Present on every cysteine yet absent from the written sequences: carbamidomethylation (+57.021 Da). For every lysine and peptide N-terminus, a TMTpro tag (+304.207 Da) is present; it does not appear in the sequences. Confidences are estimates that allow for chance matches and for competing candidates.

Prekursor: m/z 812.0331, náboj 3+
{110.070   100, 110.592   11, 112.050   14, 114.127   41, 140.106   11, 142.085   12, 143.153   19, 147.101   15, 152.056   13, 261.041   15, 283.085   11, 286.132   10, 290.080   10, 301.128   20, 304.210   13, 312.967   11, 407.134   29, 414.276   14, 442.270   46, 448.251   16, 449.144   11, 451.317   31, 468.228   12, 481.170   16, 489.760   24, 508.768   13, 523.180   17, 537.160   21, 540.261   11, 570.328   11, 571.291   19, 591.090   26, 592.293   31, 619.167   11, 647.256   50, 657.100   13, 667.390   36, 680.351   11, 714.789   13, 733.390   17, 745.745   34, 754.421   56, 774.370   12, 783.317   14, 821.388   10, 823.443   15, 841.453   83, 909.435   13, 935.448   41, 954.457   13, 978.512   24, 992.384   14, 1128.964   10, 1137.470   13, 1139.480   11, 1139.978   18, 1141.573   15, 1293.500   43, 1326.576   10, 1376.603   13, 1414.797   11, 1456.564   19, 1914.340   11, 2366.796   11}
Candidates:
1. HQYSDY[+79.9663]DYHSSSEK [confident]
Mods: phosphorylation on Y6
Precursor mass error: +0.1 ppm
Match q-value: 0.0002
Order not shown by the fragments: S4-D5, Y6-D7, S12-E13
Peak assignments:
{110.070   100 <imm H>, 110.592   11 <?>, 112.050   14 <?>, 114.127   41 <?>, 140.106   11 <?>, 142.085   12 <?>, 143.153   19 <?>, 147.101   15 <?>, 152.056   13 <?>, 261.041   15 <?>, 283.085   11 <?>, 286.132   10 <?>, 290.080   10 <?>, 301.128   20 <int. YH>, 304.210   13 <?>, 312.967   11 <?>, 407.134   29 <?>, 414.276   14 <a1>, 442.270   46 <b1>, 448.251   16 <?>, 449.144   11 <?>, 451.317   31 <y1>, 468.228   12 <b5++>, 481.170   16 <?>, 489.760   24 <y6++>, 508.768   13 <?>, 523.180   17 <?>, 537.160   21 <?>, 540.261   11 <?>, 570.328   11 <b2>, 571.291   19 <y7++>, 591.090   26 <?>, 592.293   31 <?>, 619.167   11 <?>, 647.256   50 <b7++>, 657.100   13 <?>, 667.390   36 <y3>, 680.351   11 <?>, 714.789   13 <?>, 733.390   17 <b3>, 745.745   34 <?>, 754.421   56 <y4>, 774.370   12 <?>, 783.317   14 <?>, 821.388   10 <?>, 823.443   15 <y5-H2O>, 841.453   83 <y5>, 909.435   13 <?>, 935.448   41 <b5>, 954.457   13 <?>, 978.512   24 <y6>, 992.384   14 <b13++>, 1128.964   10 <?>, 1137.470   13 <?>, 1139.480   11 <?>, 1139.978   18 <?>, 1141.573   15 <y7>, 1293.500   43 <b7>, 1326.576   10 <?>, 1376.603   13 <?>, 1414.797   11 <?>, 1456.564   19 <b8>, 1914.340   11 <?>, 2366.796   11 <?>}

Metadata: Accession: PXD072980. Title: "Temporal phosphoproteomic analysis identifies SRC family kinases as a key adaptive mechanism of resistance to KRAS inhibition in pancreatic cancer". The origin of the sample is Homo sapiens. Conditions of this sample: strain: SU.86.86; material: pancreatic cancer cells. Protease: trypsin. Instrument = Orbitrap Exploris 480; fragmentation = HCD.